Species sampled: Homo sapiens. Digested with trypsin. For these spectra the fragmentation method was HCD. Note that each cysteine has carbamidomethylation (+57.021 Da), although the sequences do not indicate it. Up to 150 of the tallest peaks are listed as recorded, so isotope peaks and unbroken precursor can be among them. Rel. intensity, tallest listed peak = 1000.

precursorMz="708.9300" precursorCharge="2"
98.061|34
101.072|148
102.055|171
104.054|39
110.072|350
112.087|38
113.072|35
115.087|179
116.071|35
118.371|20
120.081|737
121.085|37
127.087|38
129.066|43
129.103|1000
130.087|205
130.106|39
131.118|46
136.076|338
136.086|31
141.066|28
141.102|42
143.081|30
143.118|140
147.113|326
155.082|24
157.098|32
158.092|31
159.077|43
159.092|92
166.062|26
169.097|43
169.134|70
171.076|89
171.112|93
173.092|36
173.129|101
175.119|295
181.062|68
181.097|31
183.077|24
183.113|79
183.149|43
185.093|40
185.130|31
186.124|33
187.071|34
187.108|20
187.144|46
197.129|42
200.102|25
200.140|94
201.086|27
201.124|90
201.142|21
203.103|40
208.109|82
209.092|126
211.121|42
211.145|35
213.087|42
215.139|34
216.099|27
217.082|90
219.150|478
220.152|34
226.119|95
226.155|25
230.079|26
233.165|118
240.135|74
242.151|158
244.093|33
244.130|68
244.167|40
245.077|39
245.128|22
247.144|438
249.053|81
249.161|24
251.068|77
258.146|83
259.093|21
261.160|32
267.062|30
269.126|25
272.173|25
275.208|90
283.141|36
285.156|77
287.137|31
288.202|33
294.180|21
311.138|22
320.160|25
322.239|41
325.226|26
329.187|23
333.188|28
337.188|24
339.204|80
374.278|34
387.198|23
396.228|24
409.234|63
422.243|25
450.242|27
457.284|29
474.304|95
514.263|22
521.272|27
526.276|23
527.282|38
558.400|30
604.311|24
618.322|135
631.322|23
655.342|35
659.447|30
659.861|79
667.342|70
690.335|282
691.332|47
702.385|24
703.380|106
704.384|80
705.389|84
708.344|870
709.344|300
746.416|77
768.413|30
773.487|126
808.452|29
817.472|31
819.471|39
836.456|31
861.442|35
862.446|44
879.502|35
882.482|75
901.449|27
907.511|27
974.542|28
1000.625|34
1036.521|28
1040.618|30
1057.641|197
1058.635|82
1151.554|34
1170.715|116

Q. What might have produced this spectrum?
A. VFIGNLNTALVKK (fairly high, 95%)

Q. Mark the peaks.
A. 120.08 = immonium F, 121.09 = immonium F iso1, 129.10 = y1-H2O, 130.09 = y1-NH3, 130.11 = y1-H2O iso1, 147.11 = y1, 219.15 = a2, 220.15 = a2 iso1, 247.14 = b2, 269.13 = internal NTA-H2O, 275.21 = y2, 285.16 = internal IGN, 287.14 = internal NTA, 374.28 = y3, 514.26 = b5-NH3, 558.40 = y5, 659.45 = y6, 773.49 = y7, 1000.63 = y9, 1040.62 = y10-NH3, 1057.64 = y10, 1058.64 = y10 iso1, 1170.72 = y11